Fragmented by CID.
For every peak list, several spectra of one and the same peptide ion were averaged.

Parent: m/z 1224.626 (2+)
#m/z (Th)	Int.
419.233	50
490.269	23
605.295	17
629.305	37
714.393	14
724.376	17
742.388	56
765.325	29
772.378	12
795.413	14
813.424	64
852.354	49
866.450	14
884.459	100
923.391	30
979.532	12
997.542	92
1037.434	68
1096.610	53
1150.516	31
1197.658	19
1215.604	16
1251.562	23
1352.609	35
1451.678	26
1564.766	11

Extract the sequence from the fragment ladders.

In neutral form, the 2+ precursor at m/z 1224.626 has a mass of 2447.237 Da.

y ions, from the C-terminus, starting at water plus a proton (19.018):
y(n) 419.233: +400.215 = a stretch that the mass alone does not identify
y(n) 490.269: +71.036 = A
y(n) 605.295: +115.026 = D
y(n) 765.325: +160.030 = a gap, perhaps C + G
y(n) 852.354: +87.029 = S
y(n) 923.391: +71.037 = A
y(n) 1037.434: +114.043 = N
y(n) 1150.516: +113.082 = L/I
y(n) 1251.562: +101.046 = T
y(n) 1352.609: +101.047 = T
y(n) 1451.678: +99.069 = V
y(n) 1564.766: +113.088 = L/I
Delta (MH+ - last y): 883.48 = a stretch that the mass alone does not identify

Reading the b ions from the N-terminus, with a proton (1.007) as the start:
b(n) 629.305: +628.298 = a stretch that the mass alone does not identify
b(n) 742.388: +113.083 = L/I
b(n) 813.424: +71.036 = A
b(n) 884.459: +71.035 = A
b(n) 997.542: +113.083 = L/I
b(n) 1096.610: +99.068 = V
b(n) 1197.658: +101.048 = T

Putting the steps together: [gap 628.298]LAALVTTLNAS[gap 160.030]DA[gap 400.215]. This is not a full sequence. Read L as L or I.

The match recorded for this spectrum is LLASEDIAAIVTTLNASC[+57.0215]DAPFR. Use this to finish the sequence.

Gap 628.298 -> LLASED (628.307)
Gap 160.030 -> C[+57.0215] (160.031)
Gap 400.215 -> PFR (400.222)
The peptide's calculated mass is 2447.237 Da.

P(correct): 0.99
Interpreted peaks:
* 884.459 = b9+
* 997.542 = b10+
* 1037.434 = y9+
* 813.424 = b8+
* 742.388 = b7+
* 1096.610 = b11+
* 419.233 = y3+
* 852.354 = y7+
* 629.305 = b6+
* 1352.609 = y12+
* 1150.516 = y10+
* 923.391 = y8+
* 765.325 = y6+
* 1451.678 = y13+
* 490.269 = y4+
* 1251.562 = y11+
* 1197.658 = b12+
* 605.295 = y5+
* 724.376 = b7-H2O+
* 1215.604 = p-H2O++
* 866.450 = b9-H2O+
* 714.393 = a7+
* 795.413 = b8-H2O+
* 979.532 = b10-H2O+
* 1564.766 = y14+